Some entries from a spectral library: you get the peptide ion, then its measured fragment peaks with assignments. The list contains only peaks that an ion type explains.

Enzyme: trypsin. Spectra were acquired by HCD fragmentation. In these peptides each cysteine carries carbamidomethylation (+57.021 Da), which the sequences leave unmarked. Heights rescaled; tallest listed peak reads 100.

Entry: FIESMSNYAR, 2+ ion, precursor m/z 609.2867
> 175.119:20% (y1)
> 233.164:83% (a2)
> 261.159:17% (b2)
> 741.335:13% (y6)
> 828.363:41% (y7)
> 939.398:12% (y8-H2O)
> 957.406:100% (y8)
> 1070.497:5% (y9)
P(correct): 99%